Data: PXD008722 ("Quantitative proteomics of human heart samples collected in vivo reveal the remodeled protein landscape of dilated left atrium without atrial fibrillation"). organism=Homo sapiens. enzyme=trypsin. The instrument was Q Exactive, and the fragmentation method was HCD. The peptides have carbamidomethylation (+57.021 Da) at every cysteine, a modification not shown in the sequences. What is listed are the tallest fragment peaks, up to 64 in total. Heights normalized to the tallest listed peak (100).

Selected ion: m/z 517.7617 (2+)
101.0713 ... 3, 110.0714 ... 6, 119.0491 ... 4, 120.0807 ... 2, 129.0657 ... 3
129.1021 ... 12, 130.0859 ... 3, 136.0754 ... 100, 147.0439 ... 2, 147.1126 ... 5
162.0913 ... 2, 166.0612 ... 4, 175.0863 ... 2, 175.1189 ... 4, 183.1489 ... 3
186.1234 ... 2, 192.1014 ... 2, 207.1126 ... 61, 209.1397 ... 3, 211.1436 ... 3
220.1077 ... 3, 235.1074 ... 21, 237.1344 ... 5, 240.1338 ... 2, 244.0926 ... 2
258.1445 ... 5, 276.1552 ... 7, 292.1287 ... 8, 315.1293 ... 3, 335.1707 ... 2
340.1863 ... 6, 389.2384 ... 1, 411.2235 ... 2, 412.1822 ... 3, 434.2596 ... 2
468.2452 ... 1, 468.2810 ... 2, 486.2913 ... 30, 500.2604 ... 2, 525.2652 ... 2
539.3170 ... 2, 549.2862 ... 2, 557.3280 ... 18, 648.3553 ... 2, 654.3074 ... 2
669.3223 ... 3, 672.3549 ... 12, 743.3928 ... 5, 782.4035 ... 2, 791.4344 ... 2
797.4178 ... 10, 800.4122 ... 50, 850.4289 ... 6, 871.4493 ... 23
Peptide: YAGADAPIEK
Certainty: confident, 99%
Other contenders: none in contention
Modifications: none
Chemical formula: C46H71N11O16
Theoretical neutral mass: 1033.5080 Da
Share of listed intensity explained: 83%
Protein: Myosin-7 (MYH7, P12883)
Location: 624-633
Species: Homo sapiens
Measured neutral mass: 1033.509 Da
Peptide ends: one end was not made by the enzyme
Residues whose order the peaks leave open: none
Matched peaks: 101.0713 AG-CO internal, 129.0657 AG internal, 129.1021 y1-H2O, 130.0859 y1-NH3, 136.0754 Imm-Y, 147.1126 y1, 183.1489 PI-CO internal, 207.1126 a2, 211.1436 PI internal, 235.1074 b2, 244.0926 GAD internal, 258.1445 y2-H2O, 276.1552 y2, 292.1287 b3, 315.1293 AGAD internal, 340.1863 PIE internal, 389.2384 y3, 411.2235 APIE internal, 468.2810 y4-H2O, 486.2913 y4, 539.3170 y5-H2O, 557.3280 y5, 672.3549 y6, 743.3928 y7, 782.4035 y8-H2O, 800.4122 y8, 871.4493 y9